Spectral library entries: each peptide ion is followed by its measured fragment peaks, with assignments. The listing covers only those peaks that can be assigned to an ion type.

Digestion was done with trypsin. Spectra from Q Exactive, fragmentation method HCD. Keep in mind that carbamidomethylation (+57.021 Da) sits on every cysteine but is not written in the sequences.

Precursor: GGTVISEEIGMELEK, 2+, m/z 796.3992
183.1138	8	int. TV-H2O
188.1036	10	a3
198.0880	100	b3-H2O
201.1232	11	int. TV
215.1400	9	int. EI-CO
216.0981	59	b3
217.0817	13	int. SE
243.1354	8	int. EI
258.1459	15	y2-H2O
276.1571	10	y2
287.1721	17	a4
297.1570	95	b4-H2O
315.1673	59	b4
318.1120	34	int. GME
346.1249	33	int. SEE
389.2415	16	y3
431.1967	15	int. EIGM
459.2108	11	int. ISEE
500.2731	15	y4-H2O
518.2827	31	y4
649.3287	15	y5
706.3471	84	y6
819.4350	48	y7
948.4686	13	y8
1077.5170	16	y9
1164.5532	84	y10
1277.6448	39	y11
How sure: near certain

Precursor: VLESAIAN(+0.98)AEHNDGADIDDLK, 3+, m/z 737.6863
185.1651	100	a2
213.1602	53	b2
242.1866	9	y2-H2O
260.1974	64	y2
270.1088	20	int. ESA-H2O
272.1608	7	int. SAI
288.1204	13	int. ESA
375.2245	17	y3
490.2520	17	y4
603.3350	19	y5
606.7780	16	y11^2
706.8271	12	y13^2
764.3291	12	y14^2
799.8527	12	y15^2
846.4197	26	y8
961.4537	12	y9
1075.4995	23	y10
1212.5599	22	y11
1598.7177	10	y15
How sure: near certain